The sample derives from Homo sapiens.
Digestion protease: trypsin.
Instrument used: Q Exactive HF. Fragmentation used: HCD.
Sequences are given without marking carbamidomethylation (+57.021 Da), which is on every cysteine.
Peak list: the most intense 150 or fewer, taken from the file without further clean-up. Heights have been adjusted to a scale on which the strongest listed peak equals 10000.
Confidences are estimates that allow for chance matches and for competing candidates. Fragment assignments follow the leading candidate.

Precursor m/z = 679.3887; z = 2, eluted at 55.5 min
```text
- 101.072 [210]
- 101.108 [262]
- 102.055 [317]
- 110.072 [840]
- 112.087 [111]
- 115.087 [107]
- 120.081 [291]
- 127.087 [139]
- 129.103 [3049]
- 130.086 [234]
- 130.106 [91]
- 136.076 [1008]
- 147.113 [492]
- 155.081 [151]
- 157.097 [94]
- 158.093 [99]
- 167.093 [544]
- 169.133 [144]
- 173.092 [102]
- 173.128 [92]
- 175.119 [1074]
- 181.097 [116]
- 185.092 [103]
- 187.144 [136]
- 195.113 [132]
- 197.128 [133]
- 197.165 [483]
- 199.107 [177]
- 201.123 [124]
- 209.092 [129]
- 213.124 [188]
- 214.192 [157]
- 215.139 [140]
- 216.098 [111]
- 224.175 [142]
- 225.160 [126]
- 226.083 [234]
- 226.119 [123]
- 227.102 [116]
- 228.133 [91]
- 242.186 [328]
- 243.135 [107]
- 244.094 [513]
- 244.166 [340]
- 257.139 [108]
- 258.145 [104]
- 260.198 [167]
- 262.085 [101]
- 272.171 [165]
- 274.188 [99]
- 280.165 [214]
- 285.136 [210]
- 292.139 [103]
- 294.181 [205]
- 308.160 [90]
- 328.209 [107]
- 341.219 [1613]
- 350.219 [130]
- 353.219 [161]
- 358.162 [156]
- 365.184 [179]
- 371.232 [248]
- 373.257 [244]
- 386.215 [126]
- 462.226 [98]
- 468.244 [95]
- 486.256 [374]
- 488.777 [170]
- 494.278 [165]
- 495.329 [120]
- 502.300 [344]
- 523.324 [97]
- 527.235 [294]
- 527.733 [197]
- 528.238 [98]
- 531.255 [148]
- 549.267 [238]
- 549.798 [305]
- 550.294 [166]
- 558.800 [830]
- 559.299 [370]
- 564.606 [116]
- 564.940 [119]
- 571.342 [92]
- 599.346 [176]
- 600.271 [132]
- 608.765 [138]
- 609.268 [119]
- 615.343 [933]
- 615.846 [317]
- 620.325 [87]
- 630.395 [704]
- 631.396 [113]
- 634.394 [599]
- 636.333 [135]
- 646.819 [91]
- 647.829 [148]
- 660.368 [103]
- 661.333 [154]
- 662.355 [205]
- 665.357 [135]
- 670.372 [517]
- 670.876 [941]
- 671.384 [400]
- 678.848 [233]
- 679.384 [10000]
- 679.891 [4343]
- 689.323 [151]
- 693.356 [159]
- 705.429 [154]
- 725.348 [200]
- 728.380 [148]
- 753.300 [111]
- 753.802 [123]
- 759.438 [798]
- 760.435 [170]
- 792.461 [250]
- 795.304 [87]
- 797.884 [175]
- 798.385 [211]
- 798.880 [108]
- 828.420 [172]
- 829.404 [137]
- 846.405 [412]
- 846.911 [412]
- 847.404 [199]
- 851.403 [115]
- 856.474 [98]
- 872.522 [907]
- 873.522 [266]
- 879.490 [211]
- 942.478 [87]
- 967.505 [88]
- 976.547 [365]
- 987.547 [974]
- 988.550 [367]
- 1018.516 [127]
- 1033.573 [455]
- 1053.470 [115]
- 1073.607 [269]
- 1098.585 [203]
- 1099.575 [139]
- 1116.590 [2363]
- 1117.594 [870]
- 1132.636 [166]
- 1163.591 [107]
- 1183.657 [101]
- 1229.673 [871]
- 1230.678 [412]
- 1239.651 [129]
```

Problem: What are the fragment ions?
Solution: 175.119 (y1); 274.188 (y2); 373.257 (y3); 502.300 (y4); 630.395 (y5); 759.438 (y6); 872.522 (y7); 987.547 (y8); 494.278 (y8^2); 1116.590 (y9); 558.800 (y9^2); 1229.673 (y10); 615.343 (y10^2); 242.186 (b2); 371.232 (b3); 486.256 (b4); 599.346 (b5); 728.380 (b6); 856.474 (b7); 1183.657 (b10); 158.093 (y1-NH3); 1098.585 (y9-H2O); 1099.575 (y9-NH3); 549.798 (y9-H2O^2); 224.175 (b2-H2O); 225.160 (b2-NH3); 353.219 (b3-H2O); 468.244 (b4-H2O); 967.505 (b8-H2O); 101.108 (a1); 214.192 (a2); 571.342 (a5); 670.876 (precursor-NH3^2); 679.384 (precursor^2); 215.139 (int(IE-CO)); 243.135 (int(IE)); 258.145 (int(EK)); 358.162 (int(IED)); 102.055 (imm(E)); 112.087 (imm(R-NH3)); 559.299 (y9^2 M+1); 615.846 (y10^2 M+1); 631.396 (y5 M+1); 671.384 (precursor-NH3^2 M+1); 679.891 (precursor^2 M+1); 760.435 (y6 M+1); 873.522 (y7 M+1); 988.550 (y8 M+1); 1117.594 (y9 M+1); 1230.678 (y10 M+1)

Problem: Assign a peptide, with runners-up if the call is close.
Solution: KIEDLEKEVVR
Posterior probability: 0.99
Runners-up: none

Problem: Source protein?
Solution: PRKC apoptosis WT1 regulator protein (PAWR, Q96IZ0), residues 271 to 281.

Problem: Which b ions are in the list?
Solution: b2, b3, b4, b5, b6, b7 and b10.